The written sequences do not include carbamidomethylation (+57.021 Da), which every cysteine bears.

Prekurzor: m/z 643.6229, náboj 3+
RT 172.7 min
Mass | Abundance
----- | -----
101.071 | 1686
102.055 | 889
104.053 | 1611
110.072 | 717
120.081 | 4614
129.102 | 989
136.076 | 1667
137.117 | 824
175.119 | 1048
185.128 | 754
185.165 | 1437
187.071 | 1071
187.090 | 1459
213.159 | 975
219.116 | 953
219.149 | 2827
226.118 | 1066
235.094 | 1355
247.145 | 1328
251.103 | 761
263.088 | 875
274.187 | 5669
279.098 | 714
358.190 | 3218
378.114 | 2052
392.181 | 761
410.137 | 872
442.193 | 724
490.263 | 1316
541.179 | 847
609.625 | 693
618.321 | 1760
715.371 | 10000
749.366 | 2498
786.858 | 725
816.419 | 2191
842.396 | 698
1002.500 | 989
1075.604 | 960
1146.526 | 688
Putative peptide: MMDYLQGSGETPQTDVR with an M+1 precursor
Confidence: 90%
Next best: none in contention
Modified residues: none
Matched intensity: 65%
Source protein: Neutral alpha-glucosidase AB (GANAB, Q14697)
Residues: 338-354
Order taken from the database: L5-Q6, G7-E10, T14-D15
Fragment assignments: 715.371 (y6), 274.187 (y2), 358.190 (y6(2+)), 816.419 (y7), 378.114 (b3), 618.321 (y5), 101.071 (imm(Q)), 136.076 (imm(Y)), 104.053 (imm(M)), 235.094 (a2), 490.263 (y4), 187.071 (GE internal), 226.118 (PQ internal), 175.119 (y1), 102.055 (imm(E)), 263.088 (b2), 410.137 (MDY internal), 541.179 (b4), 251.103 (DY-28 internal), 392.181 (DYL internal), 442.193 (PQTD internal), 279.098 (DY internal), 1146.526 (y11)

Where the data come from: Taxonomy: Homo sapiens. Conditions of this sample: strain: HCT116; material: cells; medium: SILAC RPMI 1640 with dialysed fetal bovine serum; method: triple SILAC, Q Exactive DDA Top12 proteome. For digestion, trypsin was used. Fragmentation mode: HCD.